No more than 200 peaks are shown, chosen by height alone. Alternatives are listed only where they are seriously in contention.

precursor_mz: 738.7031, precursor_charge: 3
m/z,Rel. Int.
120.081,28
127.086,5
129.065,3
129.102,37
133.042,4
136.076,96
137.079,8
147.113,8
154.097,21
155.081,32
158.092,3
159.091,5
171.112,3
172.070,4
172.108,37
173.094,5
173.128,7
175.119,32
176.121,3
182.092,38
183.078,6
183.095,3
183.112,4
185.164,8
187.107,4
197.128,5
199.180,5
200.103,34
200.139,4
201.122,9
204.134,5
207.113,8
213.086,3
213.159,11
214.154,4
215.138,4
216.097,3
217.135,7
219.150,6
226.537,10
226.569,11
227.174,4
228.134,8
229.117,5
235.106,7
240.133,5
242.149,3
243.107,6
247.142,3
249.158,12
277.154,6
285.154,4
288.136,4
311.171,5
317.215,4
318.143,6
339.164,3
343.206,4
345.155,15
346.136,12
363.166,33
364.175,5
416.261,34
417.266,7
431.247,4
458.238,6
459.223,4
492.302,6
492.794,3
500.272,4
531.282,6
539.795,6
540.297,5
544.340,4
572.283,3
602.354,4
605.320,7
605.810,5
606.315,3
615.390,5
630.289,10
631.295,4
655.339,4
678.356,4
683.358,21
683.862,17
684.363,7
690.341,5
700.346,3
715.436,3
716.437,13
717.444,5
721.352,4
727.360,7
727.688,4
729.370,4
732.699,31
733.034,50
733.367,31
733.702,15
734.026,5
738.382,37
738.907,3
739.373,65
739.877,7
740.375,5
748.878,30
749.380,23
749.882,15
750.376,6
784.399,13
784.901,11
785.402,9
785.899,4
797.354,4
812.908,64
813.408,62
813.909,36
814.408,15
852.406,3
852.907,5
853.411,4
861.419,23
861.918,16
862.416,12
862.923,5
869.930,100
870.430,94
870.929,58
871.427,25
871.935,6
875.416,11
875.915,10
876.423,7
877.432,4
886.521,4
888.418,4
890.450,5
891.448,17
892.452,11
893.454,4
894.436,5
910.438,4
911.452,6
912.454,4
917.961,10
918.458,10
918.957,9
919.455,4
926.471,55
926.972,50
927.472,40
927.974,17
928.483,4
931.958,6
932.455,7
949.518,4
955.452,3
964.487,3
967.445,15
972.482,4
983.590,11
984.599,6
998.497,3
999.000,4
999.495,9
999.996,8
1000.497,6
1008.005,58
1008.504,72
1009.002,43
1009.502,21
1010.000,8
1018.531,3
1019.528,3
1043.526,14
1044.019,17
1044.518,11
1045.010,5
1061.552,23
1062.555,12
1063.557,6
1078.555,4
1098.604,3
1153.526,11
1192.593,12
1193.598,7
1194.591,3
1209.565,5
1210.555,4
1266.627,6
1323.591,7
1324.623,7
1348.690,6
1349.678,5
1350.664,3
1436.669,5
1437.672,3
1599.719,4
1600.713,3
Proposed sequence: QAYLNGAMGVMPFRFDQIR (confidence 0.99)
PTMs: none; Chemical formula: C99H152N28O26S2; Calculated monoisotopic mass: 2213.0874 Da; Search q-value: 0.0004; Order taken from the database: G9-M11, P12-R14, F15-D16, Q17-I18
Fragment assignments: 120.08 = F immonium, 129.07 = GA internal, 136.08 = Y immonium, 137.08 = Y immonium 13C, 158.09 = y1-17, 172.07 = NG internal, 172.11 = a2, 175.12 = y1, 176.12 = y1 13C, 182.09 = b2-18, 183.08 = b2-17, 183.10 = b2-18 13C, 200.10 = b2, 200.14 = LN-28 internal, 207.11 = AY-28 internal, 214.15 = QI-28 internal, 228.13 = LN internal, 235.11 = AY internal, 242.15 = QI internal, 243.11 = NGA internal, 249.16 = YL-28 internal, 277.15 = YL internal, 285.15 = LNG internal, 288.14 = MGV internal, 345.16 = b3-18, 346.14 = b3-17, 363.17 = b3, 416.26 = y3, 417.27 = y3 13C, 458.24 = b4-18, 459.22 = b4-17, 539.80 = y8(2+), 540.30 = y8(2+) 13C, 572.28 = b5-18, 630.29 = b6-17, 631.30 = b6-17 13C, 678.36 = y5, 683.36 = y11(2+), 683.86 = y11(2+) 13C, 684.36 = y11(2+) 13C2, 700.35 = b7-18, 732.70 = p-18(3+), 733.03 = p-17(3+), 733.37 = p-17(3+) 13C, 733.70 = p-17(3+) 13C2, 748.88 = y12(2+), 749.38 = y12(2+) 13C, 749.88 = y12(2+) 13C2, 784.40 = y13(2+), 784.90 = y13(2+) 13C, 785.40 = y13(2+) 13C2, 785.90 = y13(2+) 13C3, 812.91 = y14(2+), 813.41 = y14(2+) 13C, 813.91 = y14(2+) 13C2, 814.41 = y14(2+) 13C3, 861.42 = y15-17(2+), 861.92 = y15-17(2+) 13C, 862.42 = y15-17(2+) 13C2, 862.92 = y15-17(2+) 13C3, 869.93 = y15(2+), 870.43 = y15(2+) 13C, 870.93 = y15(2+) 13C2, 871.43 = y15(2+) 13C3, 917.96 = y16-17(2+), 918.46 = y16-17(2+) 13C, 918.96 = y16-17(2+) 13C2, 919.46 = y16-17(2+) 13C3, 926.47 = y16(2+), 926.97 = y16(2+) 13C, 927.47 = y16(2+) 13C2, 927.97 = y16(2+) 13C3, 999.50 = y17-17(2+), 1000.00 = y17-17(2+) 13C, 1000.50 = y17-17(2+) 13C2, 1008.01 = y17(2+), 1008.50 = y17(2+) 13C, 1009.00 = y17(2+) 13C2, 1009.50 = y17(2+) 13C3, 1043.53 = y18(2+), 1044.02 = y18(2+) 13C, 1044.52 = y18(2+) 13C2, 1061.55 = y8-17, 1062.56 = y8-17 13C, 1063.56 = y8-17 13C2, 1192.59 = y9-17, 1193.60 = y9-17 13C, 1194.59 = y9-17 13C2, 1348.69 = y11-17

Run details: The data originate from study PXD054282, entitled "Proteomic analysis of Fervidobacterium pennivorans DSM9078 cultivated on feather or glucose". Sample source (organism): Fervidobacterium pennivorans DSM 9078. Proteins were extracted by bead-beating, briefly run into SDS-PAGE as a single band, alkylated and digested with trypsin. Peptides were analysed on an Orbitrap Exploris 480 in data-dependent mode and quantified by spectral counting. Sample details: strain: DSM 9078; genome: CP003260. Cleaved with trypsin. The spectra were recorded on Orbitrap Exploris 480.